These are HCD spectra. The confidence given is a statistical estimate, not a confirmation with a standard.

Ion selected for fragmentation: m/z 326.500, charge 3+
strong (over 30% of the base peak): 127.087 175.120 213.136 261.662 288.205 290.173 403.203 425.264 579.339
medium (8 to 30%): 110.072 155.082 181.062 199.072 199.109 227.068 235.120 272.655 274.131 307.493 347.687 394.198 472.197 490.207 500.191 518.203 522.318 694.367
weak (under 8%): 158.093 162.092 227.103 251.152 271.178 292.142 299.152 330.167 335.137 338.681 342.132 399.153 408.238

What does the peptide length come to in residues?
9 residues.

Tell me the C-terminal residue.
Arginine (R).

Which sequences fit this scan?
GPEDGPHLR, probability 0.99

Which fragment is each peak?
ion	m/z
y1	175.120
y2	288.205
y3	425.264
y3 2+	213.136
y4	522.318
y4 2+	261.662
y5	579.339
y5 2+	290.173
y6	694.367
y6 2+	347.687
y8 3+	307.493
b2	155.082
b4	399.153
y1-NH3	158.093
y2-NH3	271.178
y3-NH3	408.238
y6-H2O 2+	338.681
y7-H2O 2+	403.203
a2	127.087
internal-PE-CO	199.109
internal-PE	227.103
internal-PH	235.120
internal-HL	251.152
internal-GPH	292.142
internal-PED	342.132
imm H	110.072